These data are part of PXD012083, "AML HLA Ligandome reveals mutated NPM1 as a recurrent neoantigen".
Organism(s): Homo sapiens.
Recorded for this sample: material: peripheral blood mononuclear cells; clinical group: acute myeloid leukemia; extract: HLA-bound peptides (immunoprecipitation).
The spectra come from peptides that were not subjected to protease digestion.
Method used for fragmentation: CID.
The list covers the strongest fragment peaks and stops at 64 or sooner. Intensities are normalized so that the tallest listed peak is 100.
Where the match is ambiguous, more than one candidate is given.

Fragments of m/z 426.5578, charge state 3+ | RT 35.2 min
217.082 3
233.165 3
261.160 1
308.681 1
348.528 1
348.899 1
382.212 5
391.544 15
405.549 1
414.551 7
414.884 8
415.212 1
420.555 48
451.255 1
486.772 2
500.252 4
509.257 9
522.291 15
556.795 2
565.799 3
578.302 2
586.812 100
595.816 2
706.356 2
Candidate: FLRAQERAAES (0.99)
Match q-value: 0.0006 | Measured neutral mass: 1276.652 Da | Order not shown by the fragments: R3-Q5, E6-R7
Labelled peaks:
- y9++, 509.257
- y10++, 565.799
- b2, 261.160
- b5++, 308.681
- b7++, 451.255
- b8++, 486.772
- b9++, 522.291
- b10++, 586.812
- y2-H2O, 217.082
- y9-H2O++, 500.252
- y10-H2O++, 556.795
- b10-NH3++, 578.302
- a2, 233.165
- prec-H2O+++, 420.555